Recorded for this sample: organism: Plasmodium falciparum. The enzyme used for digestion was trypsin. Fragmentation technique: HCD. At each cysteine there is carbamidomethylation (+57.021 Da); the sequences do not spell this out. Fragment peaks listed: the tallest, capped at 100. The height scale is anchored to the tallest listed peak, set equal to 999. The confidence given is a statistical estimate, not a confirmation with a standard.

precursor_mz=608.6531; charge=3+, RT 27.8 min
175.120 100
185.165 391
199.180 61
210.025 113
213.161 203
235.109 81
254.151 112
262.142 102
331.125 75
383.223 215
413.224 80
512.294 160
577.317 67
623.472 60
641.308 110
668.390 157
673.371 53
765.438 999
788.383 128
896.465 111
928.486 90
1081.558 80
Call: VIINSTDNAMPGVVTHR
Confidence: confident, 99%
Modifications: none | Elemental formula: C77H130N24O25S | Mass error: +0.8 ppm | Explained intensity: 78% | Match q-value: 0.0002 | Order taken from the database: V1-I2, I3-D7, N8-A9, G12-V13, T15-H16
Interpreted peaks:
- 175.120: y1
- 185.165: a2
- 213.161: b2
- 254.151: internal-PGV
- 331.125: internal-TDN
- 383.223: y7^2
- 413.224: y3
- 512.294: y4
- 668.390: y6
- 765.438: y7
- 896.465: y8
- 928.486: b9
- 1081.558: y10